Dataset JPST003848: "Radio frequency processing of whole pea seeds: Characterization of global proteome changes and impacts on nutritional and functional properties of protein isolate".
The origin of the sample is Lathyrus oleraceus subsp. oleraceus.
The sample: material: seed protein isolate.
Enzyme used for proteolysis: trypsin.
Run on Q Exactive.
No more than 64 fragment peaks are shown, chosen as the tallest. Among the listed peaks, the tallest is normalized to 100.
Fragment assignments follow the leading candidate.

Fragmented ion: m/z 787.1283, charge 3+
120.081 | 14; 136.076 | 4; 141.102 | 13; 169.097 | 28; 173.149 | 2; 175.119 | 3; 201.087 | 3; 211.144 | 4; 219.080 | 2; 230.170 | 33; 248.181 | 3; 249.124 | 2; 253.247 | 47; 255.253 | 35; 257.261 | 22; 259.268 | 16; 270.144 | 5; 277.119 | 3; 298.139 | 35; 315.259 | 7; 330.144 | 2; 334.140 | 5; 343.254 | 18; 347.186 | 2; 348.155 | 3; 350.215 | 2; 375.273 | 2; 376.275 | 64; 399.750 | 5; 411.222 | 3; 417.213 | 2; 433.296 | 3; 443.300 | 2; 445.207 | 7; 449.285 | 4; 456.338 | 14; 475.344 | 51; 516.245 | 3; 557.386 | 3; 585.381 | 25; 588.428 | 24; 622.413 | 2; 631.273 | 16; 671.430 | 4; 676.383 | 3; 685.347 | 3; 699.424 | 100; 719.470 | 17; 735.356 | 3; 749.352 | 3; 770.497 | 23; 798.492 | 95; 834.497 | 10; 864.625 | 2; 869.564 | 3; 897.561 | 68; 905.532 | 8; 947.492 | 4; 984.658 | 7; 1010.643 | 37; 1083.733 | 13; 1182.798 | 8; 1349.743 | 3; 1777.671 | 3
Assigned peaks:
y1 376.275
y2 475.344
y3 588.428
y4 719.470
y5 834.497
y6 905.532
y10 1349.743
b1 343.254
b2 456.338
b3 585.381
b4 699.424
b5 798.492
b6 897.561
b7 1010.643
a1 315.259
a3 557.386
a4 671.430
a5 770.497
a6 869.564
int PA-28 141.102
int PA 169.097
int AE 201.087
int LP 211.144
int EF-28 249.124
int EF 277.119
int PAE 298.139
int AEF-18 330.144
int FAD 334.140
int AEF 348.155
int LPAE 411.222
int PAEF 445.207
int PAEFA 516.245
int PAEFAD 631.273
imm. F 120.081
whole tag 230.170
Proposed sequence: [+229.1629]-ILENVVLPAEFADMLVK[+229.1629]
Assignment confidence: very strong
Modified residues: a TMT 6/10/11-plex tag on the N-terminus and a TMT 6/10/11-plex tag on K17 | Calculated mass: 2358.3638 Da | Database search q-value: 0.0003 | Organism: Pisum sativum | Measured neutral mass: 2358.363 Da